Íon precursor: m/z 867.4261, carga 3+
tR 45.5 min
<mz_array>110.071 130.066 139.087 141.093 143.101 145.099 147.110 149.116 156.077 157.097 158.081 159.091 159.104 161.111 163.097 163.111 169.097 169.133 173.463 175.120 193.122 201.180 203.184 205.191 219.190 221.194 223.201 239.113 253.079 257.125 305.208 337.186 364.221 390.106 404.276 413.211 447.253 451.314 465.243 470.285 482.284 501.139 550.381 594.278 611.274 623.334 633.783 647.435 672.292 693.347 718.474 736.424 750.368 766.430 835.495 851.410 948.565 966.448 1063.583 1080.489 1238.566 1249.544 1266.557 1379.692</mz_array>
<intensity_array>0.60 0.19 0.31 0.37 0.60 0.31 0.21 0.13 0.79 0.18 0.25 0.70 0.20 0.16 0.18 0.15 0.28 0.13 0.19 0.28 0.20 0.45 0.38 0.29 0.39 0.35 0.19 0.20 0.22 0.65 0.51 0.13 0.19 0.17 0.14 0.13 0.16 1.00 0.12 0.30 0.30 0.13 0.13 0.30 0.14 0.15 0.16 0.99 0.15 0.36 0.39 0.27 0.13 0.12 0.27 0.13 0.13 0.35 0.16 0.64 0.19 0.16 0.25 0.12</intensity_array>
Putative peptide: (itraq8)-C(cam)EVGTDNWVQC(cam)NDAPVK(itraq8)
P(correct): 0.99
Not ruled out: n/a
Mods: an iTRAQ 8-plex tag on the N-terminus, carbamidomethylation on C1, carbamidomethylation on C11 and an iTRAQ 8-plex tag on K17 | Formula: C96[13C]14H174N30[15N]2O36S2 | Calculated monoisotopic mass: 2599.2620 Da | Mass error: -2.1 ppm | Intensity explained: 35% | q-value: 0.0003 | Residues whose order the peaks leave open: V9-D13
Fragment matches: 451.314 -> y1, 647.435 -> y3, 159.091 -> immonium W, 1080.489 -> b7, 305.208 -> tag ion, 718.474 -> y4, 693.347 -> b3, 966.448 -> b6, 594.278 -> b2, 1266.557 -> b8, 1238.566 -> a8, 390.106 -> int. C(cam)ND, 1249.544 -> b8-NH3, 750.368 -> b4, 550.381 -> y2, 851.410 -> b5, 465.243 -> b1

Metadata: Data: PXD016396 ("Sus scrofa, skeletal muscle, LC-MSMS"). The sample under study is from Sus scrofa domesticus. Sample details: run type: fraction series; strain: Duroc x Landrace x Large White crossbred; material: longissimus dorsi skeletal muscle; multiplexed diets: control (1.31% lysine), lysine deficiency (0.83% lysine), lysine rescue, pooled reference; fraction: 8. Proteins were digested with trypsin. MS instrument: Orbitrap Fusion | fragmentation: HCD.